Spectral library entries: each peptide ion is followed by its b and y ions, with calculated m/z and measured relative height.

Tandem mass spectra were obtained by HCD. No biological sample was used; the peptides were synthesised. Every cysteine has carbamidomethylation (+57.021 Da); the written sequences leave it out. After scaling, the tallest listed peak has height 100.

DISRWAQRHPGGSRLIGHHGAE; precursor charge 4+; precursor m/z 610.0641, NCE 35
148.060=46.7% [y1] 219.098=6.7% [y2] 229.118=3.3% [b2] 276.119=3.3% [y3] 413.178=20.0% [y4]
472.251=5.0% [b4] 507.267=16.7% [b8(2+)] 535.610=10.0% [b14(3+)] 567.294=3.3% [y11(2+)] 573.305=18.3% [b15(3+)]
575.797=5.0% [b9(2+)] 607.258=1.7% [y6] 610.999=3.3% [b16(3+)] 630.006=15.0% [b17(3+)] 644.331=6.7% [y13(2+)]
656.002=3.3% [y18(3+)] 675.693=100.0% [b18(3+)] 712.861=1.7% [y14(2+)] 720.342=1.7% [y7] 721.379=13.3% [b19(3+)]
729.368=3.3% [b6] 740.386=3.3% [b20(3+)] 833.426=1.7% [y8] 857.426=1.7% [b7] 944.506=3.3% [b17(2+)]
1013.528=1.7% [b8]

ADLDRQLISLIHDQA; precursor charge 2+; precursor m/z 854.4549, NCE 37
187.071=6.0% [b2] 218.114=4.0% [y2] 333.140=6.0% [y3] 406.717=7.0% [b7(2+)] 470.199=68.0% [y4]
506.775=10.0% [b9(2+)] 571.283=19.0% [b5] 583.283=8.0% [y5] 688.388=4.0% [b12(2+)] 696.367=3.0% [y6]
699.342=12.0% [b6] 745.902=27.0% [b13(2+)] 783.400=8.0% [y7] 809.931=5.0% [b14(2+)] 812.426=26.0% [b7]
925.510=25.0% [b8] 1012.542=52.0% [b9] 1125.626=100.0% [b10] 1238.710=81.0% [b11] 1375.769=3.0% [b12]

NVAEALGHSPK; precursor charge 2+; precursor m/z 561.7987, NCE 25
147.113=2.0% [y1] 214.119=94.0% [b2] 244.166=14.0% [y2] 285.156=28.0% [b3] 331.198=19.0% [y3]
355.203=1.0% [y7(2+)] 414.198=13.0% [b4] 419.725=3.0% [y8(2+)] 455.243=55.0% [y9(2+)] 468.257=5.0% [y4]
485.235=10.0% [b5] 504.777=18.0% [y10(2+)] 525.278=28.0% [y5] 598.320=6.0% [b6] 638.362=17.0% [y6]
655.341=1.0% [b7] 709.399=26.0% [y7] 792.400=7.0% [b8] 838.442=32.0% [y8] 879.432=7.0% [b9]
909.479=100.0% [y9]

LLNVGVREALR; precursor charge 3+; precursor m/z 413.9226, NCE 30
175.119=8.0% [y1] 227.175=5.0% [b2] 341.218=1.0% [b3] 359.240=2.0% [y3] 400.741=8.0% [y7(2+)]
450.275=9.0% [y8(2+)] 488.283=1.0% [y4] 507.296=100.0% [y9(2+)] 563.838=52.0% [y10(2+)]

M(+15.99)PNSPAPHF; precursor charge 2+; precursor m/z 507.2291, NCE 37
166.086=12.0% [y1] 236.121=5.0% [y4(2+)] 245.095=15.0% [b2] 284.648=13.0% [y5(2+)] 303.145=47.0% [y2]
328.164=1.0% [y6(2+)] 359.138=5.0% [b3] 400.198=100.0% [y3] 433.711=7.0% [y8(2+)] 446.170=7.0% [b4]
471.235=13.0% [y4] 543.223=1.0% [b5] 568.288=39.0% [y5] 614.260=23.0% [b6] 655.320=22.0% [y6]
711.313=3.0% [b7] 769.363=14.0% [y7] 866.416=15.0% [y8]

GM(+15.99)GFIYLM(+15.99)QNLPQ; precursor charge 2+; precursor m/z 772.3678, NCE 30
147.076=12.0% [y1] 205.064=3.0% [b2] 244.129=100.0% [y2] 262.086=3.0% [b3] 357.213=3.0% [y3]
409.154=3.0% [b4] 522.238=3.0% [b5] 685.301=2.0% [b6] 798.385=2.0% [b7] 945.421=1.0% [b8]
1187.522=2.0% [b10] 1300.606=3.0% [b11]

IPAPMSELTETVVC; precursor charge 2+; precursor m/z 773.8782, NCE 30
179.048=100.0% [y1] 278.117=77.0% [y2] 726.349=12.0% [b7] 839.433=20.0% [b8] 940.481=10.0% [b9]
1069.523=15.0% [b10] 1170.571=9.0% [b11] 1269.640=8.0% [b12] 1368.708=5.0% [b13]

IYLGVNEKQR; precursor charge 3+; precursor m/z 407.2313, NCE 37
175.119=29.0% [y1] 277.155=20.0% [b2] 280.661=1.0% [y4(2+)] 303.178=19.0% [y2] 337.683=22.0% [y5(2+)]
387.217=10.0% [y6(2+)] 415.728=27.0% [y7(2+)] 431.272=41.0% [y3] 472.270=10.0% [y8(2+)] 560.315=31.0% [y4]
674.358=93.0% [y5] 773.426=16.0% [y6] 830.448=100.0% [y7] 943.532=10.0% [y8]

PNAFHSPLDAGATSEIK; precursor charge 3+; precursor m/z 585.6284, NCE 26
147.113=13.5% [y1] 212.103=23.0% [b2] 260.197=23.0% [y2] 283.140=6.8% [b3] 284.137=9.5% [b5(2+)]
289.163=2.7% [y5(2+)] 327.653=24.3% [b6(2+)] 376.180=10.8% [b7(2+)] 388.711=8.1% [y8(2+)] 430.208=2.7% [b4]
432.722=25.7% [b8(2+)] 476.271=16.2% [y4] 490.235=95.9% [b9(2+)] 525.754=27.0% [b10(2+)] 551.293=52.7% [y11(2+)]
554.265=18.9% [b11(2+)] 567.267=18.9% [b5] 577.319=33.8% [y5] 589.783=8.1% [b12(2+)] 594.809=17.6% [y12(2+)]
640.307=5.4% [b13(2+)] 648.356=24.3% [y6] 654.299=31.1% [b6] 663.338=6.8% [y13(2+)] 705.378=100.0% [y7]
736.873=8.1% [y14(2+)] 748.344=6.8% [b15(2+)] 772.391=32.4% [y15(2+)] 776.415=51.4% [y8] 829.413=37.8% [y16(2+)]
864.436=9.5% [b8] 891.442=66.2% [y9] 979.463=13.5% [b9] 1004.526=9.5% [y10] 1050.500=5.4% [b10]
1101.579=21.6% [y11] 1107.522=2.7% [b11] 1188.611=2.7% [y12]

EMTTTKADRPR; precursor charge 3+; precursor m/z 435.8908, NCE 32
175.119=7.0% [y1] 214.640=12.0% [y3(2+)] 261.090=5.0% [b2] 272.172=9.0% [y2] 307.672=12.0% [y5(2+)]
371.720=23.0% [y6(2+)] 422.243=52.0% [y7(2+)] 428.273=16.0% [y3] 472.767=65.0% [y8(2+)] 523.291=100.0% [y9(2+)]
588.811=26.0% [y10(2+)] 614.337=6.0% [y5] 742.432=3.0% [y6]

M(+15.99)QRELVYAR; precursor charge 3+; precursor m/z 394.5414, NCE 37
175.119=73.0% [y1] 246.156=36.0% [y2] 281.126=7.0% [b4(2+)] 409.219=100.0% [y3] 432.202=3.0% [b3]
453.761=8.0% [y7(2+)] 508.288=44.0% [y4] 561.245=24.0% [b4] 621.372=11.0% [y5] 674.329=9.0% [b5]
750.414=8.0% [y6]